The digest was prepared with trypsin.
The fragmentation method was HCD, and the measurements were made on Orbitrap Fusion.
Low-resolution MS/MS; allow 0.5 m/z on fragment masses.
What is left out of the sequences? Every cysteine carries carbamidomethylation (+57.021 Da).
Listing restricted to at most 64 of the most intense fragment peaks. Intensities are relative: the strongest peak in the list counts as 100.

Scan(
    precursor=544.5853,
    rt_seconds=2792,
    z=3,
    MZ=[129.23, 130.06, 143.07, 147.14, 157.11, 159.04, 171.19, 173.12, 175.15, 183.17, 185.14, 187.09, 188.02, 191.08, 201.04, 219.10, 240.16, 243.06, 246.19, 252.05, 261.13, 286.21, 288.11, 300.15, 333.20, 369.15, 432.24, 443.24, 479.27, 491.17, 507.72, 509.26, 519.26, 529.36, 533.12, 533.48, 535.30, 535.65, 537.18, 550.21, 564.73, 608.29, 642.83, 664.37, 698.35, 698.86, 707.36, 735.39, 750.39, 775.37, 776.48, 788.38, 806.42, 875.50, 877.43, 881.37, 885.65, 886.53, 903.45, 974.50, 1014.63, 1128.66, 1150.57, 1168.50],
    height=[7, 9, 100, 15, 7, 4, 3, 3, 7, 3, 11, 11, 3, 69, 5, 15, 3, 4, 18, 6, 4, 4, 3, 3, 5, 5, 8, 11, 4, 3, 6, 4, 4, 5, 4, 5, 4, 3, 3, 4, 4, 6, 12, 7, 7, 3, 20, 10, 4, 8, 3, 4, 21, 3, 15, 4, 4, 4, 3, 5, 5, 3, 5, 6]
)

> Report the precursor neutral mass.
The calculation (m/z − 1.00728) × 3 returns 1630.734 Da.

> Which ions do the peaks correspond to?
y1 +K at 147.14 | y2 +V at 246.19 | y4 +GE at 432.24 | y6 +MT at 664.37 | y7 +A at 735.39 | y8 +A at 806.42 | y9 +A at 877.43 | y10 +H at 1014.63 | y10^2 at 507.72 | y11 +N at 1128.66 | y11^2 at 564.73 | y13^2 +GV at 642.83 | y14^2 +E at 707.36 | b2 +SM at 219.10 | b11^2 at 550.21 | y1-NH3 at 130.06 | y8-H2O at 788.38 | b2-H2O at 201.04 | a2 at 191.08

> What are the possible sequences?
SMEGVNHAAAMTGEVK, probability 99%

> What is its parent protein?
Ribulose bisphosphate carboxylase large chain (rbcL, Q9GFX2), residues 196 to 211.

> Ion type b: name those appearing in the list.
b2 and b11.